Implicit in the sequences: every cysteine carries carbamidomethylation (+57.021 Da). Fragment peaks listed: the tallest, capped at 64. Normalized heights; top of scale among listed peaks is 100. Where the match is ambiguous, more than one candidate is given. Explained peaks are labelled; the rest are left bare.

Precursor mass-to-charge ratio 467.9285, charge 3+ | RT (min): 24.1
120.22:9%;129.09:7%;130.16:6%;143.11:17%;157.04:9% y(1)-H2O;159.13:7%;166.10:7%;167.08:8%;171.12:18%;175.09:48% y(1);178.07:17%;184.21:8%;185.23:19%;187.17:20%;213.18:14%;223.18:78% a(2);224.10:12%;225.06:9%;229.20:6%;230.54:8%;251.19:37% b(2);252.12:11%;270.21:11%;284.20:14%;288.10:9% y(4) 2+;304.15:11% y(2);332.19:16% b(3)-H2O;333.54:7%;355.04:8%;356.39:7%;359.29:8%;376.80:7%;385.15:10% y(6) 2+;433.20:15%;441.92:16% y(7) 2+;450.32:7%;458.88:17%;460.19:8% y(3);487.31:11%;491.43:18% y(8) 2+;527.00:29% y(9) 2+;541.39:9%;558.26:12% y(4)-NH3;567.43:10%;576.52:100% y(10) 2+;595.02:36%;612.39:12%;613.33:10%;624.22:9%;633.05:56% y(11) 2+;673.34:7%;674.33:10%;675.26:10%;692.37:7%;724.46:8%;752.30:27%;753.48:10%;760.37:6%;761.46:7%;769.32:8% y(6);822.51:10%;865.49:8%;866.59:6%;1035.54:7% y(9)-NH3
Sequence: HLVAVLGHDRER
P(correct): 99%
Error: -0.0 ppm | Share of listed intensity explained: 47% | Bonds covered: 10 of 11 | Observed mass: 1400.764 Da

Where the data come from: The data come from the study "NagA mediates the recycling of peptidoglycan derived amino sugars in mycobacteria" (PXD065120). The origin of the sample is Mycolicibacterium smegmatis. Sample details: material: whole cells; medium: Middlebrook 7H9; time: mid-exponential phase (OD600 0.8); genotype: wild type. Digestion enzyme: trypsin. Acquisition instrument: Orbitrap Fusion. MS2 resolution: low (0.5 m/z tolerance).